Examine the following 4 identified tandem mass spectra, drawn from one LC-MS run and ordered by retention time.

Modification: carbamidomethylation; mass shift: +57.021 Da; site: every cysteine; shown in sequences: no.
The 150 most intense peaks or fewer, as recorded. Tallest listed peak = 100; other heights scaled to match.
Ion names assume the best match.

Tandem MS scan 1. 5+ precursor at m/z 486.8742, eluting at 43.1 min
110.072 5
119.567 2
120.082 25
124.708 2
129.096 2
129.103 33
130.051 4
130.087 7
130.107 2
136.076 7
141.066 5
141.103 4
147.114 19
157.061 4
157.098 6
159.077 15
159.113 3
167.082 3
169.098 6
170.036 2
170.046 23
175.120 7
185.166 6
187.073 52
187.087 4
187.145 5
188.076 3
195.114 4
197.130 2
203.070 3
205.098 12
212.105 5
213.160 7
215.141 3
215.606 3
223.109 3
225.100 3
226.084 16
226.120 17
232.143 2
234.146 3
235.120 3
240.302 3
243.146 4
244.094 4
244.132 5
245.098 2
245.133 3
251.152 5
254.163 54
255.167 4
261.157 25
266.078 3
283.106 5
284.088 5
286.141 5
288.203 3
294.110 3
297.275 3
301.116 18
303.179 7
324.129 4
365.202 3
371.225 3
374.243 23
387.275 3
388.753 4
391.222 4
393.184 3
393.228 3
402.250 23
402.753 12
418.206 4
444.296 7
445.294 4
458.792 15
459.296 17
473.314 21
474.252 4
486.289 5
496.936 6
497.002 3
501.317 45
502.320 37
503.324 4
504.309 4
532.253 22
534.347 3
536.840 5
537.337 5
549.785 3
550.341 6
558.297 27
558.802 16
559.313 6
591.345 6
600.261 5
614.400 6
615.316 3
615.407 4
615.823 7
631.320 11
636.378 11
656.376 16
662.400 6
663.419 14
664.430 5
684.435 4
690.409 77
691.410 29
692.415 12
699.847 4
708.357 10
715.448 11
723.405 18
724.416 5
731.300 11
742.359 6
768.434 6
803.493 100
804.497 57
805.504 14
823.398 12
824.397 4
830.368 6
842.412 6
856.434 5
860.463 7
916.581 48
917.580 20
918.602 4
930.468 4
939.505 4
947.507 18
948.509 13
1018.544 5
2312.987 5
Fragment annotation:
147.114  y1
261.157  y2
374.243  y3
473.314  y4
636.378  y5
723.405  y6
860.463  y7
947.507  y8
474.252  y8^2
1018.544  y9
558.297  y10^2
615.316  y11^2
708.357  y13^2
254.163  b2
391.222  b3
504.309  b4
591.345  b5
690.409  b6
803.493  b7
402.250  b7^2
916.581  b8
458.792  b8^2
536.840  b10^2
129.103  y1-H2O
130.087  y1-NH3
243.146  y2-H2O
244.132  y2-NH3
930.468  y8-NH3
549.785  y10-NH3^2
699.847  y13-NH3^2
141.066  internal AS-H2O
141.103  internal PA-CO
157.098  internal VG
159.077  internal AS
169.098  internal PA
185.166  internal VI-CO
187.073  internal GE
212.105  internal NP
213.160  internal VI
225.100  internal SH
226.084  internal EN-H2O
235.120  internal PH
244.094  internal EN
251.152  internal HL
283.106  internal GEN-H2O
286.141  internal VGE
301.116  internal GEN
110.072  Imm-H
136.076  Imm-Y
130.107  y1-H2O isotope
188.076  internal GE isotope
255.167  b2 isotope
402.753  b7^2 isotope
459.296  b8^2 isotope
537.337  b10^2 isotope
558.802  y10^2 isotope
691.410  b6 isotope
692.415  b6 2nd isotope
804.497  b7 isotope
805.504  b7 2nd isotope
917.580  b8 isotope
948.509  y8 isotope
Best match: RPHLSVILVGENPASHSYVLNK - 99%

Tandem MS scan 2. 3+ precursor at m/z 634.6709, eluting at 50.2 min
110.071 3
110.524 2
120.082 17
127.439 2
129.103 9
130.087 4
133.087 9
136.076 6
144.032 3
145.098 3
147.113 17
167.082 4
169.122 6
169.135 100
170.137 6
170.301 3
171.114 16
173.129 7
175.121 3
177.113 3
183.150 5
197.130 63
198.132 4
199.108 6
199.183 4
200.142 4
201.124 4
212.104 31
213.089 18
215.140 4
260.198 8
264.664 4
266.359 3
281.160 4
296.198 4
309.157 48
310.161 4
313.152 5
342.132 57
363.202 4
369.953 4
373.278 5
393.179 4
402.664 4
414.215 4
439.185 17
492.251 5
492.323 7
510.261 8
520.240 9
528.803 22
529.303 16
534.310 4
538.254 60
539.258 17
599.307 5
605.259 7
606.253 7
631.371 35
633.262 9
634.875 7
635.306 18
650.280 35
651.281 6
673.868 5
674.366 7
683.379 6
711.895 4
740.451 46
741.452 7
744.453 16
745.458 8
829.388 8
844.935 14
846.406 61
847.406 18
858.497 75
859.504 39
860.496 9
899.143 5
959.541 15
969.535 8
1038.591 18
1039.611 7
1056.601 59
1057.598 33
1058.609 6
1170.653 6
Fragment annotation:
147.113  y1
260.198  y2
373.278  y3
631.371  y5
744.453  y6
858.497  y7
959.541  y8
1056.601  y9
528.803  y9^2
1170.653  y10
197.130  b2
538.254  b5
846.406  b8
129.103  y1-H2O
130.087  y1-NH3
1038.591  y9-H2O
673.868  y12-H2O^2
674.366  y12-NH3^2
844.935  y15-NH3^2
520.240  b5-H2O
169.135  a2
510.261  a5
171.114  internal PT-CO
199.108  internal PT
212.104  internal PN
213.089  internal PD
309.157  internal PPN
313.152  internal NPT
342.132  internal PDE
439.185  internal PDEP
650.280  internal PDEPPN
170.137  a2 isotope
198.132  b2 isotope
310.161  internal PPN isotope
529.303  y9^2 isotope
539.258  b5 isotope
651.281  internal PDEPPN isotope
745.458  y6 isotope
847.406  b8 isotope
859.504  y7 isotope
1057.598  y9 isotope
1058.609  y9 2nd isotope
Best match: PVPDEPPNPTNIEEILK - 99%

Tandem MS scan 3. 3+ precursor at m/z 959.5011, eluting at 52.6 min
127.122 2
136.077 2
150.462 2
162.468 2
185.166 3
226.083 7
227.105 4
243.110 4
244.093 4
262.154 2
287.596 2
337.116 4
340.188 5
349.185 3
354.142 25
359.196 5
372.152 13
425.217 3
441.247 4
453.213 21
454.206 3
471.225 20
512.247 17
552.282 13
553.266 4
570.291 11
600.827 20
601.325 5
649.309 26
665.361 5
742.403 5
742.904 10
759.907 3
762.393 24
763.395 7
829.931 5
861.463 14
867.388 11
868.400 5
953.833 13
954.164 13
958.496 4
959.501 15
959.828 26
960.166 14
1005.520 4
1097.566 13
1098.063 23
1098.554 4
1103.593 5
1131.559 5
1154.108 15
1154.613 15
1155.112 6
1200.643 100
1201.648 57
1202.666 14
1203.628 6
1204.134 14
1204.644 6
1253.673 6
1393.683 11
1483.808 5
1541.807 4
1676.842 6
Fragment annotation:
262.154  y2
349.185  y3
512.247  y4
649.309  y5
762.393  y6
861.463  y7
1103.593  y9
1200.643  y10
600.827  y10^2
1483.808  y13
742.403  y13^2
1097.566  y20^2
1154.108  y21^2
1203.628  y22^2
244.093  b2
372.152  b3
471.225  b4
570.291  b5
1005.520  b9
1393.683  b13
1676.842  b16
226.083  b2-H2O
354.142  b3-H2O
453.213  b4-H2O
552.282  b5-H2O
553.266  b5-NH3
665.361  b6-H2O
1131.559  b11-H2O
829.931  b16-H2O^2
953.833  parent-NH3^3
959.501  parent^3
227.105  internal PE
243.110  internal NQ
340.188  internal PEL
441.247  internal NQVV
136.077  Imm-Y
601.325  y10^2 isotope
763.395  y6 isotope
954.164  parent-NH3^3 isotope
959.828  parent^3 isotope
960.166  parent^3 2nd isotope
1098.063  y20^2 isotope
1154.613  y21^2 isotope
1155.112  y21^2 2nd isotope
1201.648  y10 isotope
1204.134  y22^2 isotope
1204.644  y22^2 2nd isotope
Best match: ENQVVLGQHSGPFPSVPELVLHYSSR - 99%

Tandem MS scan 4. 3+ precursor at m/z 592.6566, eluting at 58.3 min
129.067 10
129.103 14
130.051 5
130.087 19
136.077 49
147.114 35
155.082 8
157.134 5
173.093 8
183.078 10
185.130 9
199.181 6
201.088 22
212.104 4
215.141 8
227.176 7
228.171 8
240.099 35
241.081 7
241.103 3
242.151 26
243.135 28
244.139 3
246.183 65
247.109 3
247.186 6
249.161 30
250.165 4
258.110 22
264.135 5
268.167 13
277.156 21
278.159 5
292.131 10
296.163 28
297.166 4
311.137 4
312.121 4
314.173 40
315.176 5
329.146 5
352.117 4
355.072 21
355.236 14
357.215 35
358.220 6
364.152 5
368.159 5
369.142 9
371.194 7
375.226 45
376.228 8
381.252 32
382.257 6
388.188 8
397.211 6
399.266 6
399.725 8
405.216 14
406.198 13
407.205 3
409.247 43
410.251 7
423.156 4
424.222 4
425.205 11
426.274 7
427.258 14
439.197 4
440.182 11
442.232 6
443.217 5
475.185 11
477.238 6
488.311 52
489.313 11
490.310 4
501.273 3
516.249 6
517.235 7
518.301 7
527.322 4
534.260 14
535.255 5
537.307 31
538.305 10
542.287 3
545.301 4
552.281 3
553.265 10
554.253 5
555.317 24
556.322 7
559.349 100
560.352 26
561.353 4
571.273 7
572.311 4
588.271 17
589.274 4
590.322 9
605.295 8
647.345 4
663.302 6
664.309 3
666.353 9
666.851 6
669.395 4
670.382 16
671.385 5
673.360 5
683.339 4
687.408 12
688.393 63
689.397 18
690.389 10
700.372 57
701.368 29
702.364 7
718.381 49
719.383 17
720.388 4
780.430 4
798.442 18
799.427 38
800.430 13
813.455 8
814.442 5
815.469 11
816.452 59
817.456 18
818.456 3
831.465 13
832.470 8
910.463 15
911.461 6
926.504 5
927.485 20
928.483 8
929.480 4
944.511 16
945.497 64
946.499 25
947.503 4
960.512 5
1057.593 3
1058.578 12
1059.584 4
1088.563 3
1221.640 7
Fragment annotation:
147.114  y1
246.183  y2
375.226  y3
488.311  y4
559.349  y5
688.393  y6
816.452  y7
945.497  y8
1058.578  y9
1221.640  y10
201.088  b2
314.173  b3
427.258  b4
555.317  b5
718.381  b6
831.465  b7
960.512  b8
1088.563  b9
129.103  y1-H2O
130.087  y1-NH3
228.171  y2-H2O
357.215  y3-H2O
670.382  y6-H2O
798.442  y7-H2O
799.427  y7-NH3
399.725  y7-H2O^2
927.485  y8-H2O
666.353  y11-H2O^2
183.078  b2-H2O
296.163  b3-H2O
409.247  b4-H2O
537.307  b5-H2O
700.372  b6-H2O
813.455  b7-H2O
814.442  b7-NH3
173.093  a2
527.322  a5
690.389  a6
157.134  internal AL-CO
185.130  internal AL
199.181  internal LL-CO
215.141  internal LE-CO
227.176  internal LL
240.099  internal EQ-H2O
242.151  internal LQ
243.135  internal LE
249.161  internal YL-CO
258.110  internal EQ
264.135  internal QY-CO
277.156  internal YL
292.131  internal QY
329.146  internal QQ[+0.9840]A
355.236  internal LLQ
371.194  internal LEQ
388.188  internal YLE-H2O
405.216  internal LQY
406.198  internal YLE
426.274  internal ALLQ
442.232  internal QQ[+0.9840]AL
443.217  internal Q[+0.9840]ALE
518.301  internal LLQY
534.260  internal QYLE
136.077  Imm-Y
241.103  internal EQ-H2O isotope
244.139  internal LE isotope
247.186  y2 isotope
250.165  internal YL-CO isotope
278.159  internal YL isotope
297.166  b3-H2O isotope
315.176  b3 isotope
358.220  y3-H2O isotope
376.228  y3 isotope
407.205  internal YLE isotope
410.251  b4-H2O isotope
489.313  y4 isotope
538.305  b5-H2O isotope
556.322  b5 isotope
560.352  y5 isotope
561.353  y5 2nd isotope
666.851  y11-H2O^2 isotope
671.385  y6-H2O isotope
689.397  y6 isotope
719.383  b6 isotope
720.388  b6 2nd isotope
800.430  y7-NH3 isotope
817.456  y7 isotope
818.456  y7 2nd isotope
832.470  b7 isotope
928.483  y8-H2O isotope
929.480  y8-H2O 2nd isotope
946.499  y8 isotope
947.503  y8 2nd isotope
1059.584  y9 isotope
Best match: EALLQYLEQQ[+0.9840]ALEVK - 85% / EALLQYLEQ[+0.9840]QALEVK - 15%
The doubt is over which residue is modified.

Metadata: Taxon: Homo sapiens. Digest: trypsin. Fragmentation was done with HCD.